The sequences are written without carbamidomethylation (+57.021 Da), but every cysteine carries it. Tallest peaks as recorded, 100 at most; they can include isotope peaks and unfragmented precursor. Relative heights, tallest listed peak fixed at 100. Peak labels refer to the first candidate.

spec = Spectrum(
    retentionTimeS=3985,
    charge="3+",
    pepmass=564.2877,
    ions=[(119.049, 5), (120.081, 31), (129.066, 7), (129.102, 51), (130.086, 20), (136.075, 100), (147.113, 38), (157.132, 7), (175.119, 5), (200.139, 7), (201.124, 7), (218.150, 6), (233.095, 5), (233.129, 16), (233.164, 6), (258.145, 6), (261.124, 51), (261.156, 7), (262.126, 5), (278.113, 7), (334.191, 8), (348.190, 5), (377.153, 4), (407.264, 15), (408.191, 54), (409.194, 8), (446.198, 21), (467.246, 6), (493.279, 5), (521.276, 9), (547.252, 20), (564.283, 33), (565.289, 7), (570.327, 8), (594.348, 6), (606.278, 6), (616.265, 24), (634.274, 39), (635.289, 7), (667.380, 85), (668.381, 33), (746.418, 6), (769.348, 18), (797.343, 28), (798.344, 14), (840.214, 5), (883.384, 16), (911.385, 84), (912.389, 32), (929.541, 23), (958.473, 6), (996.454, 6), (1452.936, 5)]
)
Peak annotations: 136.075 (imm(Y)); 667.380 (y5); 911.385 (b8); 408.191 (int PYF); 261.124 (int PY); 129.102 (y1-H2O); 634.274 (b6); 147.113 (y1); 564.283 (p(3+)); 668.381 (y5+i); 912.389 (b8+i); 120.081 (imm(F)); 797.343 (b7); 616.265 (b6-H2O); 446.198 (b4); 130.086 (y1-NH3); 547.252 (b5); 769.348 (a7); 233.129 (int PY-CO); 883.384 (a8); 407.264 (y3); 798.344 (b7+i); 521.276 (int IPYF); 570.327 (y4); 334.191 (y5(2+)); 409.194 (int PYF+i); 278.113 (int YN); 262.126 (int PY+i)
Potential peptides:
- SRSDTSYNIPYFIK [0.99]
Mods: none; Calculated monoisotopic mass: 1689.8362 Da; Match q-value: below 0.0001; Protein match: Surfactin synthetase (bacA2, Q8DTJ7); Protein's organism: Streptococcus mutans; Precursor neutral mass: 1689.841 Da; Order not fixed by the main ion series: S1-D4, F12-I13

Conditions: The biological source of the sample is Streptococcus mutans serotype C. Conditions of this sample: material: cytoplasmic membrane; medium: Terleckyj defined medium; genotype: srtA deletion. The protein sample was treated with trypsin for digestion. Recorded on Q Exactive HF.